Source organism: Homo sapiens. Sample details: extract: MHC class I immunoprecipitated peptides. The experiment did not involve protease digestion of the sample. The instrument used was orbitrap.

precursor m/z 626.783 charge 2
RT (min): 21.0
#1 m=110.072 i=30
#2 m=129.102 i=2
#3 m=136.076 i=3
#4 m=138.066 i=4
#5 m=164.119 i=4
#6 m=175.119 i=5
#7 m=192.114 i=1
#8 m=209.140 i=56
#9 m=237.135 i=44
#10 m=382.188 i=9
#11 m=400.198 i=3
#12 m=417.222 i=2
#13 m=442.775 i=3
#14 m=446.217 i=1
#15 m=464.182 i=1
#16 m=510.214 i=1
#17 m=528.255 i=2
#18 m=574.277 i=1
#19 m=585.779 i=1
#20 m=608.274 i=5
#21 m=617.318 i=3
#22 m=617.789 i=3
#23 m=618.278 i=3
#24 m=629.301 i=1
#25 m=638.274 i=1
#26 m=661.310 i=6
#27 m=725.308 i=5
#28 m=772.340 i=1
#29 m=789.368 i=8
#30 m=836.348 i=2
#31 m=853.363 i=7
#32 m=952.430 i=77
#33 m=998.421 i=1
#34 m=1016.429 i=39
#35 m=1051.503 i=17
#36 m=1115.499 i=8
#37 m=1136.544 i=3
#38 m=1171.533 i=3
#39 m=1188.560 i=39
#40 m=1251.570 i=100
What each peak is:
- immonium H, 110.072
- immonium Y, 136.076
- y1, 175.119
- a2, 209.140
- b2, 237.135
- b3-H2O, 382.188
- b3, 400.198
- y4-CH4SO, 446.217
- y4, 510.214
- b4, 528.255
- y5-CH4SO, 574.277
- y5, 638.274
- y6-CH4SO, 661.310
- y6, 725.308
- y7-CH4SO, 789.368
- y7-NH3, 836.348
- y7, 853.363
- y8-CH4SO, 952.430
- y8-H2O, 998.421
- y8, 1016.429
- y9-CH4SO, 1051.503
- y9, 1115.499
Shortlist:
#1 HVYQSQGM[+15.9949]MR, 0.55
#2 HVYQSQGMM[+15.9949]R, 0.40
Protein match: Superkiller complex protein 3 (SKIC3, Q6PGP7)
Organism: Homo sapiens